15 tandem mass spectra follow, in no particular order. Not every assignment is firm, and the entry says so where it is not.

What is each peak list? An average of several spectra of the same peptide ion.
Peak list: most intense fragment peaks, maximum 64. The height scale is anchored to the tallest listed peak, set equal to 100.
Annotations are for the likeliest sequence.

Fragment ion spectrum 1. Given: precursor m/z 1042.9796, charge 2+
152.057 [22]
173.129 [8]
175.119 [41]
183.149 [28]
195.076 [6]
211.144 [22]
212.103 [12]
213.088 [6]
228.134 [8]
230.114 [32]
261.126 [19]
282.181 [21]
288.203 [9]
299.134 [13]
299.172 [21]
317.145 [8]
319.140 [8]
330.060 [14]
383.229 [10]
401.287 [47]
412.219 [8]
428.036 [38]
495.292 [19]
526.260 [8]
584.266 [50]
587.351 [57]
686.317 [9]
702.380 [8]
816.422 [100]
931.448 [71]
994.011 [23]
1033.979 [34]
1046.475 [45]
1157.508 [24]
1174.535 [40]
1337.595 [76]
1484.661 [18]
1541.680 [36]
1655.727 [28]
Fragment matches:
- y1, 175.119
- y2, 288.203
- y3, 401.287
- y5, 587.351
- y6, 702.380
- y8, 816.422
- y9, 931.448
- y10, 1046.475
- y11, 1174.535
- y12, 1337.595
- y13, 1484.661
- y14, 1541.680
- y15, 1655.727
- b2, 230.114
- b3, 317.145
- y11-NH3, 1157.508
- b2-H2O, 212.103
- b2-NH3, 213.088
- b3-H2O, 299.134
- b4-H2O, 412.219
- b5-H2O, 526.260
- b6-NH3, 584.266
- p-H2O²⁺, 1033.979
- int LN, 228.134
- int NGF, 319.140
ID: QTSLNGFYQDN[+0.9840]GGDADLLR [0.99]
Mods: deamidation on N11
Monoisotopic mass: 2083.9447 Da
Matched intensity: 75%
Order not shown by the fragments: Q1-T2, A15-D16

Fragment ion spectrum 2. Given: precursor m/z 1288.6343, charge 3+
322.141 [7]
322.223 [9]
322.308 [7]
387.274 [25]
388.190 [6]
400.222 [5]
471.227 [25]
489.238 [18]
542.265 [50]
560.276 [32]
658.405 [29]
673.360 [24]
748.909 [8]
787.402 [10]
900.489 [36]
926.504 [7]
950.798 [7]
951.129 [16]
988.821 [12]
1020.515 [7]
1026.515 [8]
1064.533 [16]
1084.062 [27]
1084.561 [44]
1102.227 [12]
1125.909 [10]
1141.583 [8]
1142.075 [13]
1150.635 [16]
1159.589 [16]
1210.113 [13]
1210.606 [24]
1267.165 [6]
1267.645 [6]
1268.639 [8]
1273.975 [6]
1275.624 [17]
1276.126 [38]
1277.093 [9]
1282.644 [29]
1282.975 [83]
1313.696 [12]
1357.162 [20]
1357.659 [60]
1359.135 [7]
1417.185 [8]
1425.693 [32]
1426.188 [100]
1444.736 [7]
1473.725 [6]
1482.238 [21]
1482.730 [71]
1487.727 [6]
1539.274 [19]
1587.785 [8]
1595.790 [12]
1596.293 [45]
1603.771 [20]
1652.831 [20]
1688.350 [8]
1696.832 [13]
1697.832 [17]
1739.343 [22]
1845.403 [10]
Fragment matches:
- y3, 387.274
- y5, 658.405
- y13²⁺, 748.909
- y18²⁺, 1084.062
- y19²⁺, 1141.583
- y20²⁺, 1210.113
- y21²⁺, 1275.624
- y22²⁺, 1357.162
- y23²⁺, 1425.693
- y24²⁺, 1482.238
- y26²⁺, 1596.293
- y27²⁺, 1652.831
- y28²⁺, 1688.350
- y29³⁺, 1159.589
- b3, 388.190
- b4, 489.238
- b5, 560.276
- b6, 673.360
- b14, 1697.832
- b27²⁺, 1603.771
- b29²⁺, 1739.343
- b31²⁺, 1845.403
- y23-NH3²⁺, 1417.185
- y24-NH3²⁺, 1473.725
- y26-NH3²⁺, 1587.785
- b4-H2O, 471.227
- b5-H2O, 542.265
- p-H2O³⁺, 1282.644
- p-NH3³⁺, 1282.975
- y18²⁺ 13C, 1084.561
- y19²⁺ 13C, 1142.075
- y20²⁺ 13C, 1210.606
- y21²⁺ 13C, 1276.126
- y22²⁺ 13C, 1357.659
- y23²⁺ 13C, 1426.188
- y24²⁺ 13C, 1482.730
ID: Q[-17.0265]YITALN[+0.9840]IIHYMHDKYSYEASLMALHDRDVIR [0.90]
Mods: cyclisation to pyroglutamate on Q1 and deamidation on N7
Monoisotopic mass: 3862.8811 Da
Matched intensity: 77%
Order not shown by the fragments: Q1-I3, N7-I8, K15-E19, A20-D27, R28-D29, V30-I31

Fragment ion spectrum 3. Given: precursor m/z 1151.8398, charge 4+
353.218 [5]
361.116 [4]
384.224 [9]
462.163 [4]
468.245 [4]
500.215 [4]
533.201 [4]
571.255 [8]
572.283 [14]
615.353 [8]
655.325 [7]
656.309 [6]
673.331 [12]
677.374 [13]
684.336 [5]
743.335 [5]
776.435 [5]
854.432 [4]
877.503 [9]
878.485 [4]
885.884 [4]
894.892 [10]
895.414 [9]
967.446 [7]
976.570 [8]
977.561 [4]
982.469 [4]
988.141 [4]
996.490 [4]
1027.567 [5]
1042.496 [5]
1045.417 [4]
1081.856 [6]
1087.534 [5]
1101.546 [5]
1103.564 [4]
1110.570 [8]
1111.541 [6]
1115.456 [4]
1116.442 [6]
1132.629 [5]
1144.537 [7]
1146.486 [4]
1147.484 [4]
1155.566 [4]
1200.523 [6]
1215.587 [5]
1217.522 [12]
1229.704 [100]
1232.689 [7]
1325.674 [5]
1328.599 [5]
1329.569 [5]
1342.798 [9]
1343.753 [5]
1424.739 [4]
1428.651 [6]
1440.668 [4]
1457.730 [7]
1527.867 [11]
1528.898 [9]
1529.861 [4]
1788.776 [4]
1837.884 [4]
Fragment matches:
- y6, 677.374
- y7, 776.435
- y8, 877.503
- y9, 976.570
- y11, 1132.629
- y12, 1229.704
- y12²⁺, 615.353
- y13, 1342.798
- y15, 1528.898
- b4, 384.224
- b13, 1325.674
- b14, 1424.739
- b19²⁺, 996.490
- b21²⁺, 1110.570
- b23²⁺, 1215.587
- b5-NH3, 468.245
- b10-NH3, 967.446
- b21-H2O²⁺, 1101.546
- int PGVV, 353.218
- y9 13C, 977.561
ID: QGVVTDNGNVILDVHGMEILDPIAM[+15.9949]EN[+0.9840]AIN[+0.9840]AIPGVVTVGLFANR [0.45]; alternatively QGVVTDN[+0.9840]GNVILDVHGM[+15.9949]EILDPIAMEN[+0.9840]AINAIPGVVTVGLFANR [0.20]; alternatively QGVVTDNGNVILDVHGM[+15.9949]EILDPIAMEN[+0.9840]AIN[+0.9840]AIPGVVTVGLFANR [0.10]; alternatively QGVVTDN[+0.9840]GNVILDVHGM[+15.9949]EILDPIAMENAIN[+0.9840]AIPGVVTVGLFANR [0.05]; alternatively something else [0.20]
Too few site-determining ions to place the modification firmly.

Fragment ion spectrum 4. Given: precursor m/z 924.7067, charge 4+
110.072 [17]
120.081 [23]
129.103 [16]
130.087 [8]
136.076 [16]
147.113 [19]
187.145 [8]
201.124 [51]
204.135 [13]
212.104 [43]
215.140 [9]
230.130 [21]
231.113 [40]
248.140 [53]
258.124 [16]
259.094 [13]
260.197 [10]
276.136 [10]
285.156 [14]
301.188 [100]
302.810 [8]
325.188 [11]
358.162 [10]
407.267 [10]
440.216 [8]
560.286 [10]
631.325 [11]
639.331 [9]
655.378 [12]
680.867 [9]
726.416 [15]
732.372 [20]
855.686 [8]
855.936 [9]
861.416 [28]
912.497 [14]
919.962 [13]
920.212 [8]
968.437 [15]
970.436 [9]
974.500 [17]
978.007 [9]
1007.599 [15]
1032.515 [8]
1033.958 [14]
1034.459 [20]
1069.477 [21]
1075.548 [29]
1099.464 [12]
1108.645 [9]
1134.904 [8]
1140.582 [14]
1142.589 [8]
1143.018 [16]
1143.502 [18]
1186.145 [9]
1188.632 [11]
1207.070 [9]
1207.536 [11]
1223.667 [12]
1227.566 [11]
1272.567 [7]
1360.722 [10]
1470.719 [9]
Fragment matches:
- y1, 147.113
- y2, 260.197
- y3, 407.267
- y3²⁺, 204.135
- y8, 1007.599
- y9, 1108.645
- y10, 1223.667
- y11, 1360.722
- y11²⁺, 680.867
- y21²⁺, 1186.145
- y27³⁺, 1032.515
- y30⁴⁺, 855.936
- b2, 276.136
- y1-H2O, 129.103
- y1-NH3, 130.087
- b2-H2O, 258.124
- a2, 248.140
- p-H2O⁴⁺, 920.212
- int PNI, 325.188
- immonium H, 110.072
- immonium F, 120.081
- immonium Y, 136.076
ID: QFPN[+0.9840]IDN[+0.9840]AYMELGTNRADAVLHDTPNILYFIK [0.75]; alternatively QFPNIDN[+0.9840]AYMELGTN[+0.9840]RADAVLHDTPNILYFIK [0.05]; alternatively QFPN[+0.9840]IDNAYMELGTN[+0.9840]RADAVLHDTPNILYFIK [0.05]
Too few site-determining ions to place the modification firmly.

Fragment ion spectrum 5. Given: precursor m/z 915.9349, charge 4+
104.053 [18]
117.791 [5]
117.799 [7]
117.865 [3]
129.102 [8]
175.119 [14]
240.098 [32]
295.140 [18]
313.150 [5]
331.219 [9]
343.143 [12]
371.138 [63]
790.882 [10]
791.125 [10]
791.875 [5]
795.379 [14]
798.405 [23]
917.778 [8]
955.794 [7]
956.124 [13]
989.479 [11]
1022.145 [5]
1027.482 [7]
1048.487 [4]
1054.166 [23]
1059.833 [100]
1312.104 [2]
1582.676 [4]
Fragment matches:
- y1, 175.119
- y2, 331.219
- y13²⁺, 798.405
- y24³⁺, 917.778
- y25³⁺, 955.794
- y26³⁺, 989.479
- y27³⁺, 1027.482
- y28³⁺, 1059.833
- b2, 240.098
- b3, 371.138
- a3, 343.143
- int PNT-H2O, 295.140
- int PNT, 313.150
- immonium M, 104.053
- y25³⁺ 13C, 956.124
ID: Q[-17.0265]QMLPNTNGGMLNSNRNPDSSLNQQHMLPERR [0.90]
Mods: cyclisation to pyroglutamate on Q1
Monoisotopic mass: 3659.7104 Da
Matched intensity: 77%
Order not shown by the fragments: Q1-Q2, G9-D19, S20-E30

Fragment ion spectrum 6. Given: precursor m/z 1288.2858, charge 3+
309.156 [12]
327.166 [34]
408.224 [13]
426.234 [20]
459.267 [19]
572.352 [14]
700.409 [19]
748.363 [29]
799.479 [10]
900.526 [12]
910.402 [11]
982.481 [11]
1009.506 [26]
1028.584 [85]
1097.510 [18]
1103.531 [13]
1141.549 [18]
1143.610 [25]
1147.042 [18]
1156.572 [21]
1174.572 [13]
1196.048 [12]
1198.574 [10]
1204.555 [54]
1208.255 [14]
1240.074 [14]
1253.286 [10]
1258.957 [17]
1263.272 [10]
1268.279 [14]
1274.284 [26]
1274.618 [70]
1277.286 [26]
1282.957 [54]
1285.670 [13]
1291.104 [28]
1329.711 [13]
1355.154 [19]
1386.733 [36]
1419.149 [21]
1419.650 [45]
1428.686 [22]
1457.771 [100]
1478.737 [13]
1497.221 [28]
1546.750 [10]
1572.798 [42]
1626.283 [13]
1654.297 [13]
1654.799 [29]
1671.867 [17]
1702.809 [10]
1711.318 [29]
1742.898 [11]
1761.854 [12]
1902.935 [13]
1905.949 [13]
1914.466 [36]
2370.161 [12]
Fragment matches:
- y4, 459.267
- y5, 572.352
- y6, 700.409
- y7, 799.479
- y8, 900.526
- y9, 1028.584
- y10, 1143.610
- y12, 1329.711
- y13, 1386.733
- y14, 1457.771
- y15, 1572.798
- y16, 1671.867
- y17, 1742.898
- y18, 1902.935
- y28²⁺, 1478.737
- b33²⁺, 1702.809
ID: PTT[+79.9663]VNGGTVHFKGEVVN[+0.9840]AAC[+57.0215]AVDAGSVDQTVQLGQVR [0.35]; alternatively PT[+79.9663]TVNGGTVHFKGEVVN[+0.9840]AAC[+57.0215]AVDAGSVDQTVQLGQVR [0.30]; alternatively PTTVN[+0.9840]GGT[+79.9663]VHFKGEVVNAAC[+57.0215]AVDAGSVDQTVQLGQVR [0.15]; alternatively PTTVNGGT[+79.9663]VHFKGEVVN[+0.9840]AAC[+57.0215]AVDAGSVDQTVQLGQVR [0.05]
Too few site-determining ions to place the modification firmly.

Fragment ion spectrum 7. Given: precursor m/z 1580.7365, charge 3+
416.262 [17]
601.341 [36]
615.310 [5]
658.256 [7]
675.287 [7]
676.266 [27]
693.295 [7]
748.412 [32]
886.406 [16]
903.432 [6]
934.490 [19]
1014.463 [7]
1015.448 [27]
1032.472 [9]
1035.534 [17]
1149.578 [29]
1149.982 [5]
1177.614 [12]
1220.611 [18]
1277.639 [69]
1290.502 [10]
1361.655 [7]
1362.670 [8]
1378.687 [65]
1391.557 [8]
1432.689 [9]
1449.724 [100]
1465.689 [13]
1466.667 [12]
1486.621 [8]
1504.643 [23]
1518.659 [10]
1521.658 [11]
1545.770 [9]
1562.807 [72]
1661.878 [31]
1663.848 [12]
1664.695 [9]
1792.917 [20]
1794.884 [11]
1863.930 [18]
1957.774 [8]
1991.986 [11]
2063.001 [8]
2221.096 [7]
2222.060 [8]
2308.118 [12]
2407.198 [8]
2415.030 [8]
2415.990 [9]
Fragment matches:
- y4, 416.262
- y6, 601.341
- y7, 748.412
- y8, 934.490
- y9, 1035.534
- y10, 1149.578
- y11, 1220.611
- y12, 1277.639
- y13, 1378.687
- y14, 1449.724
- y15, 1562.807
- y16, 1661.878
- y17, 1792.917
- y18, 1863.930
- y19, 1991.986
- y22, 2221.096
- y24, 2407.198
- b6, 693.295
- b8, 903.432
- b9, 1032.472
- b13, 1521.658
- y13-NH3, 1361.655
- y14-NH3, 1432.689
- y15-NH3, 1545.770
- b6-H2O, 675.287
- b6-NH3, 676.266
- b8-NH3, 886.406
- b9-H2O, 1014.463
- b9-NH3, 1015.448
- b11-NH3, 1290.502
- b12-NH3, 1391.557
- b13-NH3, 1504.643
- b16-H2O, 1957.774
- b21-H2O, 2415.030
- y13-NH3 13C, 1362.670
ID: QPEHSNPLEC[+57.0215]DTLC[+57.0215]FM[+15.9949]GTTVVSGTAQAMVIATGANTWFGQLAGR [0.99]
Mods: carbamidomethylation on C10, carbamidomethylation on C14 and oxidation on M16
Monoisotopic mass: 4739.1877 Da
Matched intensity: 85%
Order not shown by the fragments: Q1-N6, P7-L8, C10-L13, C14-V20, V21-S22, G23-A25, G39-Q40, L41-R44

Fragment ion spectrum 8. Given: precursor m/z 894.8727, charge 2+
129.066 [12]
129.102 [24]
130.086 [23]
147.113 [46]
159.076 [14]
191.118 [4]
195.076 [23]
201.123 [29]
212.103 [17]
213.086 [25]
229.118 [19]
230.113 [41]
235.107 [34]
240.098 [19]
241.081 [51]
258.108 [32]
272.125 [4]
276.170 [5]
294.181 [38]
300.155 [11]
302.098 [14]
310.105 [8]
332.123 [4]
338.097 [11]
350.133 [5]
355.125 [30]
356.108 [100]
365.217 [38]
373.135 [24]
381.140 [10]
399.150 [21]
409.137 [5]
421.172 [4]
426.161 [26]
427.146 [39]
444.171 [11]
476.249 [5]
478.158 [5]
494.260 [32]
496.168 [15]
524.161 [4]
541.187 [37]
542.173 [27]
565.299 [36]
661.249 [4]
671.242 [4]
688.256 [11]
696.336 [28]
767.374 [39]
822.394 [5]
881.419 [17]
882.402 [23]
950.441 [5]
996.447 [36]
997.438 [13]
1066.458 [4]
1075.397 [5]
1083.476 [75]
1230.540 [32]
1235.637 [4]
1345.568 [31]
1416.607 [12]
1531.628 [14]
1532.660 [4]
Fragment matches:
- y1, 147.113
- y2, 294.181
- y3, 365.217
- y4, 494.260
- y5, 565.299
- y6, 696.336
- y7, 767.374
- y8, 882.402
- y9, 996.447
- y10, 1083.476
- y11, 1230.540
- y12, 1345.568
- y13, 1416.607
- y14, 1531.628
- b2, 258.108
- b3, 373.135
- b4, 444.171
- y1-H2O, 129.102
- y1-NH3, 130.086
- y2-H2O, 276.170
- y4-H2O, 476.249
- y10-NH3, 1066.458
- b2-H2O, 240.098
- b2-NH3, 241.081
- b3-H2O, 355.125
- b3-NH3, 356.108
- b4-H2O, 426.161
- b4-NH3, 427.146
- b5-H2O, 541.187
- b5-NH3, 542.173
- b6-H2O, 688.256
- b10-H2O, 1075.397
- a2, 230.113
- int FS, 235.107
- int AEA, 272.125
- int DAN[+0.9840], 302.098
- int MAE, 332.123
- int N[+0.9840]FS, 350.133
- int AN[+0.9840]FS, 421.172
- y9 13C, 997.438
ID: QEDAN[+0.9840]FSNN[+0.9840]AMAEAFK [0.65]; alternatively QEDAN[+0.9840]FSN[+0.9840]NAMAEAFK [0.35]
Too few site-determining ions to place the modification firmly.

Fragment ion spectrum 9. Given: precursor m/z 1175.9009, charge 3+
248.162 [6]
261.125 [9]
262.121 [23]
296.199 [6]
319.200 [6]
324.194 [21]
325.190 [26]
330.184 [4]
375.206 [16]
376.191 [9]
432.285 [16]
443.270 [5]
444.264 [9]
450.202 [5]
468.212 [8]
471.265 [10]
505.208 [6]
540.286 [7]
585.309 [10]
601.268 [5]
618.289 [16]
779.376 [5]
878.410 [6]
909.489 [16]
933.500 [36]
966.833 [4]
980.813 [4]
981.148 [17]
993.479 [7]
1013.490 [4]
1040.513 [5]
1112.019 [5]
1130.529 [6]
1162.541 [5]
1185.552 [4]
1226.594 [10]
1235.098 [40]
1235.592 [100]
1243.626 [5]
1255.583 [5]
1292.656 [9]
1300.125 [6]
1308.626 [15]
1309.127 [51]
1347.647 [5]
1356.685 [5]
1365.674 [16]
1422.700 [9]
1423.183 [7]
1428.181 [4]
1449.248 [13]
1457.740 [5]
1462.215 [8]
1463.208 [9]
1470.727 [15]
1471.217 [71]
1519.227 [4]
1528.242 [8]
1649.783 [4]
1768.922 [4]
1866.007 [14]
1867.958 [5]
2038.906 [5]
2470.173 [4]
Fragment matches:
- y2, 248.162
- y3, 319.200
- y4, 432.285
- y11, 1292.656
- y21, 2470.173
- y21²⁺, 1235.592
- y22²⁺, 1309.127
- y23²⁺, 1365.674
- y24²⁺, 1422.700
- y25²⁺, 1471.217
- y26²⁺, 1528.242
- b3, 324.194
- b4, 471.265
- b5, 585.309
- b8, 909.489
- b22²⁺, 1308.626
- y21-H2O²⁺, 1226.594
- y25-H2O²⁺, 1462.215
- y26-H2O²⁺, 1519.227
- y28-NH3²⁺, 1649.783
- b7-NH3, 779.376
- b21-H2O²⁺, 1235.098
- b22-NH3²⁺, 1300.125
- a3, 296.199
- a4, 443.270
- int PY, 261.125
- int FN, 262.121
- int PNL, 325.190
- int IFN, 375.206
- y24²⁺ 13C, 1423.183
ID: Q[-17.0265]VIFNPNLFPYEN[+0.9840]MEGKIDRPEEYADIATK [0.90]
Mods: cyclisation to pyroglutamate on Q1 and deamidation on N13
Monoisotopic mass: 3524.6810 Da
Matched intensity: 67%
Order not shown by the fragments: Q1-I3, P10-D19, R20-E22, E23-D26, T29-K30

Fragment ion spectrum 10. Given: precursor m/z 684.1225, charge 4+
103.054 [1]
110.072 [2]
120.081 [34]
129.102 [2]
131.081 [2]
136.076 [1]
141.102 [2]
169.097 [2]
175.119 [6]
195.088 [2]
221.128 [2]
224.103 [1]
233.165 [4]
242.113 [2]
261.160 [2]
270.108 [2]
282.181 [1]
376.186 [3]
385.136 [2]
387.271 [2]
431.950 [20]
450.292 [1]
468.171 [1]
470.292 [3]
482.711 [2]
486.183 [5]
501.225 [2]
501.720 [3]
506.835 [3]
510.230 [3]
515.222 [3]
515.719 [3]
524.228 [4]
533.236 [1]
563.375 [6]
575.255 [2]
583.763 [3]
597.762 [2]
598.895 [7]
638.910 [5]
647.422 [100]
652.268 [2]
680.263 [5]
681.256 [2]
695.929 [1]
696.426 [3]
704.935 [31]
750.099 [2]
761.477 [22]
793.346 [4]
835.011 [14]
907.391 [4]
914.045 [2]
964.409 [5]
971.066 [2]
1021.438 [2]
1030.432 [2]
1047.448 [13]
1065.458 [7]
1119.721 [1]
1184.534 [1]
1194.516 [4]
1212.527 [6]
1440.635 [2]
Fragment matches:
- y1, 175.119
- y3, 387.271
- y7²⁺, 450.292
- y8²⁺, 506.835
- y9²⁺, 563.375
- y10²⁺, 598.895
- y11²⁺, 647.422
- y11³⁺, 431.950
- y12²⁺, 704.935
- y12³⁺, 470.292
- y13²⁺, 761.477
- y14²⁺, 835.011
- y16²⁺, 914.045
- y17²⁺, 971.066
- y20³⁺, 750.099
- b3, 270.108
- b4, 385.136
- b5, 486.183
- b7, 680.263
- b8, 793.346
- b9, 907.391
- b10, 964.409
- b10²⁺, 482.711
- b11, 1065.458
- b11²⁺, 533.236
- b12, 1212.527
- b14, 1440.635
- y11-NH3²⁺, 638.910
- y12-H2O²⁺, 695.929
- y12-NH3²⁺, 696.426
- b5-H2O, 468.171
- b11-H2O, 1047.448
- b11-H2O²⁺, 524.228
- b12-H2O, 1194.516
- b12-H2O²⁺, 597.762
- a3, 242.113
- a7, 652.268
- a12, 1184.534
- int PA-CO, 141.102
- int PA, 169.097
- int GH, 195.088
- int FL-CO, 233.165
- int FL, 261.160
- int PAL, 282.181
- int FLD, 376.186
- immonium H, 110.072
- immonium F, 120.081
- b7 13C, 681.256
ID: Q[-17.0265]GTDTGHLNGTFLDPALIKRVEIVR [0.99]
Mods: cyclisation to pyroglutamate on Q1
Monoisotopic mass: 2732.4610 Da
Matched intensity: 91%
Order not shown by the fragments: Q1-T3, G6-H7, K19-E22, I23-V24

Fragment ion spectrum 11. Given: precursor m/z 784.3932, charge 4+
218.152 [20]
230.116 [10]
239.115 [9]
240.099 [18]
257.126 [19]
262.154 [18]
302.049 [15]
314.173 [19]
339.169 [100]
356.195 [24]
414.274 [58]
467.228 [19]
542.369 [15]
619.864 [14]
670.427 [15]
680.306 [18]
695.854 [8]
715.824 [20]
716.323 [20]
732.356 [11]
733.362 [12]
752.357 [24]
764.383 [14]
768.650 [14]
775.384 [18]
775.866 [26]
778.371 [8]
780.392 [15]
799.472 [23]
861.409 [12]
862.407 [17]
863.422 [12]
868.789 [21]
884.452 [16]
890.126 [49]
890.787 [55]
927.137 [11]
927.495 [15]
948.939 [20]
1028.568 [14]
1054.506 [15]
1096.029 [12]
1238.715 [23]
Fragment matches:
- y2, 218.152
- y4, 414.274
- y5, 542.369
- y6, 670.427
- y7, 799.472
- y9, 1028.568
- y11, 1238.715
- y11²⁺, 619.864
- y23³⁺, 890.126
- b3, 339.169
- b4, 467.228
- b16²⁺, 948.939
- b8-CH4SO, 861.409
- b19-NH3²⁺, 1096.029
- int TQ, 230.116
- int QQ, 257.126
- int VQQ, 356.195
- int PVM[+15.9949]DRY, 778.371
ID: Q[-17.0265]VQQPVM[+15.9949]DRYQQHGMAPLTQEQKPVAK [0.45]; alternatively Q[-17.0265]VQQPVMDRYQQHGM[+15.9949]APLTQEQKPVAK [0.40]
Too few site-determining ions to place the modification firmly.

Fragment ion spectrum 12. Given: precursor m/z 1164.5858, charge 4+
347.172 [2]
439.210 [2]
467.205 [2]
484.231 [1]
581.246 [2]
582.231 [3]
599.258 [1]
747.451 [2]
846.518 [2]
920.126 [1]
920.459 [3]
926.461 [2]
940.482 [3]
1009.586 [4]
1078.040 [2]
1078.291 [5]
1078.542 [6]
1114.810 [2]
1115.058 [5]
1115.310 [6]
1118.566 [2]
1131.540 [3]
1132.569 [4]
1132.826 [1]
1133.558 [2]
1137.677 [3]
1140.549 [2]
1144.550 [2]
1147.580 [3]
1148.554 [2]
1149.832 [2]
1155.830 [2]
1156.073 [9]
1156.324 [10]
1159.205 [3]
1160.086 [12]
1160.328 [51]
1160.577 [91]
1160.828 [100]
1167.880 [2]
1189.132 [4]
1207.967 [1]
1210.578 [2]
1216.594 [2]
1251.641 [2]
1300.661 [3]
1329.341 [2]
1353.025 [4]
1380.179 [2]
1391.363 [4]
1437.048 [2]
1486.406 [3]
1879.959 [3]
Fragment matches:
- y6, 747.451
- y7, 846.518
- y8, 1009.586
- y9, 1137.677
- y16, 1879.959
- y16²⁺, 940.482
- y20²⁺, 1189.132
- y34³⁺, 1329.341
- y35³⁺, 1353.025
- y36³⁺, 1391.363
- y37³⁺, 1437.048
- y37⁴⁺, 1078.040
- y38⁴⁺, 1114.810
- y39⁴⁺, 1132.569
- b3, 347.172
- b4, 484.231
- b5, 599.258
- b4-NH3, 467.205
- b5-H2O, 581.246
- b5-NH3, 582.231
- b20-NH3²⁺, 1131.540
- b24-NH3²⁺, 1380.179
- p-H2O⁴⁺, 1160.086
- p-NH3⁴⁺, 1160.328
- y37⁴⁺ 13C, 1078.291
- y37⁴⁺ 13C2, 1078.542
- y38⁴⁺ 13C, 1115.058
- y38⁴⁺ 13C2, 1115.310
- y39⁴⁺ 13C, 1132.826
- p-NH3⁴⁺ 13C, 1160.577
- p-NH3⁴⁺ 13C2, 1160.828
ID: QAFHDASFMLRPAHQQQVADILRDPEASENDKYVALQFLR [0.90]
Mods: none
Monoisotopic mass: 4654.3139 Da
Matched intensity: 85%
Order not shown by the fragments: S7-D20, I21-D24, P25-D31, A35-R40

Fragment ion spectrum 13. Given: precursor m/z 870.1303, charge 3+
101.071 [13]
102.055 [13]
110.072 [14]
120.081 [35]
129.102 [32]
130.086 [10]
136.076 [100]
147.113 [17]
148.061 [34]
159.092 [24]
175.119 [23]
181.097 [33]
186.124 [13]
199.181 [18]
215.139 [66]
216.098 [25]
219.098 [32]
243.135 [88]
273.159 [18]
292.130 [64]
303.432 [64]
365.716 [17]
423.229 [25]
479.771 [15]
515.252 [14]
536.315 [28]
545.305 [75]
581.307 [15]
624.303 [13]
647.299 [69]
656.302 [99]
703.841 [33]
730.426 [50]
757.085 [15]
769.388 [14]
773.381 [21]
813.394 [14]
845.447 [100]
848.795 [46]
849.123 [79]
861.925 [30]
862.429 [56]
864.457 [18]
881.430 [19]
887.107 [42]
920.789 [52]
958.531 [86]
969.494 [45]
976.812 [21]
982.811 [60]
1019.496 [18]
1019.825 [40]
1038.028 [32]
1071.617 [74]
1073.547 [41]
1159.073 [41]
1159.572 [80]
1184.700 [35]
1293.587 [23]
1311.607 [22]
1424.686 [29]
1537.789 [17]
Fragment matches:
- y1, 175.119
- y5, 545.305
- y5²⁺, 273.159
- y7, 730.426
- y7²⁺, 365.716
- y8, 845.447
- y8²⁺, 423.229
- y9, 958.531
- y9²⁺, 479.771
- y10, 1071.617
- y10²⁺, 536.315
- y11, 1184.700
- y21³⁺, 757.085
- b7, 813.394
- b12, 1311.607
- b12²⁺, 656.302
- b13, 1424.686
- b14, 1537.789
- b14²⁺, 769.388
- b12-H2O, 1293.587
- b12-H2O²⁺, 647.299
- b13-H2O²⁺, 703.841
- p-CH4SO³⁺, 848.795
- p-NH3³⁺, 864.457
- immonium E, 102.055
- p-CH4SO³⁺ 13C, 849.123
ID: Q[-17.0265]IDIRGM[+15.9949]GPENTLILIDGKPVSSR [0.90]
Mods: cyclisation to pyroglutamate on Q1 and oxidation on M7
Monoisotopic mass: 2607.3690 Da
Matched intensity: 44%
Order not shown by the fragments: Q1-D3, I4-M7, G8-T12, G18-K19, P20-S23

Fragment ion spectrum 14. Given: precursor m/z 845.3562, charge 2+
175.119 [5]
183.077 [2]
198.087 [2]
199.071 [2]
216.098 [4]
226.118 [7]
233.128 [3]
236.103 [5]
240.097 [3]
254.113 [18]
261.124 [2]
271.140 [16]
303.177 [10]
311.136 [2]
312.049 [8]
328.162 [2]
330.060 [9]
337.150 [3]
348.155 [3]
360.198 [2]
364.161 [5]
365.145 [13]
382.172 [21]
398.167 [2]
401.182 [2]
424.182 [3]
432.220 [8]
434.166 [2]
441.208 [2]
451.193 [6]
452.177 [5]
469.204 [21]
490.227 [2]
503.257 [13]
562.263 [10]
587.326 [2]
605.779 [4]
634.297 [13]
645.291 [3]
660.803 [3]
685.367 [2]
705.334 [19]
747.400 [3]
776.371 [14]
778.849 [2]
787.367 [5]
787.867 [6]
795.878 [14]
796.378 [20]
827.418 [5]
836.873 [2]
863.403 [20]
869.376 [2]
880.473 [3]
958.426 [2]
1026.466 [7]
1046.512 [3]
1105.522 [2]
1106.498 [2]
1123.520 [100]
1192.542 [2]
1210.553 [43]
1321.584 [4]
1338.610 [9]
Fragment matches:
- y1, 175.119
- y3, 303.177
- y4, 360.198
- y6, 587.326
- p-H3PO4²⁺, 796.378
- p-NH3²⁺, 836.873
ID: Q[-17.0265]MGN[+0.9840]SEVGH[+79.9663]VNLGAGR [0.80]; alternatively Q[-17.0265]MGNSEVGH[+79.9663]VN[+0.9840]LGAGR [0.05]
Too few site-determining ions to place the modification firmly.

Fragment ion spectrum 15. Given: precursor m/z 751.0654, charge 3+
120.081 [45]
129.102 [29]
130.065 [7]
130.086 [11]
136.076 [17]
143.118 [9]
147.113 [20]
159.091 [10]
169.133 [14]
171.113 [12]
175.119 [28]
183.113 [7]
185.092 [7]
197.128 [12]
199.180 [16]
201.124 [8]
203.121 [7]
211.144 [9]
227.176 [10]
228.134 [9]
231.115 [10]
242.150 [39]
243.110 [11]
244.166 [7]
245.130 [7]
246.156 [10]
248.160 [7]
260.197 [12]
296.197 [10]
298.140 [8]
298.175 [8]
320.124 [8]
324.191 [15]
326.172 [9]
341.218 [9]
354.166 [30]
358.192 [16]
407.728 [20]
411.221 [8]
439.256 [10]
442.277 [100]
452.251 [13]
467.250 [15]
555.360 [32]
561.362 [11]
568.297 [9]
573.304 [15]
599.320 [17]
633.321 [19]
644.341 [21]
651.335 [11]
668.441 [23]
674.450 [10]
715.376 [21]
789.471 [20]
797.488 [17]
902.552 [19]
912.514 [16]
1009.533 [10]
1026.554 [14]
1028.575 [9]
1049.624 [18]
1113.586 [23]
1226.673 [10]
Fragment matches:
- y1, 175.119
- y2, 246.156
- y4, 442.277
- y5, 555.360
- y6, 668.441
- y7, 797.488
- y8, 912.514
- y9, 1026.554
- y10, 1113.586
- y11, 1226.673
- b3, 354.166
- b4, 467.250
- b5, 568.297
- y9-NH3, 1009.533
- b6-H2O, 651.335
- a3, 326.172
- a4, 439.256
ID: Q[-17.0265]ELLTTLQN[+0.9840]LSNDELLPVAR [0.99]
Mods: cyclisation to pyroglutamate on Q1 and deamidation on N9
Monoisotopic mass: 2250.1743 Da
Matched intensity: 36%
Order not shown by the fragments: Q1-L3, T6-N9, P17-V18

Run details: Species of origin: Escherichia coli. Acquired with HCD fragmentation.